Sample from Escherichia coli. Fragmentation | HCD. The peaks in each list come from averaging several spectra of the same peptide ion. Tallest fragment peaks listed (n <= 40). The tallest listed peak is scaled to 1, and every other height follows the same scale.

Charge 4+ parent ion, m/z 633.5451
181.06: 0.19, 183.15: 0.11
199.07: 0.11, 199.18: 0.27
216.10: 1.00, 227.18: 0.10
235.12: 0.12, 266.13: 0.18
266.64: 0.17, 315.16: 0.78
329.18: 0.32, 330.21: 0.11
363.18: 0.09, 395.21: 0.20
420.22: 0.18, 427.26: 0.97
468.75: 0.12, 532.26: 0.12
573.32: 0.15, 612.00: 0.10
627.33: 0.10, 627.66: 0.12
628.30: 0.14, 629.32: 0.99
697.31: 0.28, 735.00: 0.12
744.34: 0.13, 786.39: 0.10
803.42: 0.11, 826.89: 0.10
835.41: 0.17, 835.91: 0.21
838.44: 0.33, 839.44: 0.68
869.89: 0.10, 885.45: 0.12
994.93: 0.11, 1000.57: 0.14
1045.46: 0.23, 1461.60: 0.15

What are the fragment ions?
{"y3": 395.21, "y4": 532.26, "y4(2+)": 266.64, "y5": 629.32, "y5(2+)": 315.16, "y6": 744.34, "y14(2+)": 869.89, "y16(2+)": 994.93, "y17(2+)": 1045.46, "y17(3+)": 697.31, "y18(3+)": 735.00, "b2": 216.10, "b3": 329.18, "b2-17": 199.07, "internal-LI-28": 199.18, "internal-LI": 227.18, "internal-PH": 235.12}

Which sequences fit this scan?
- SQLITSYSHSKDYNYDPHYGR (near certain, 99%)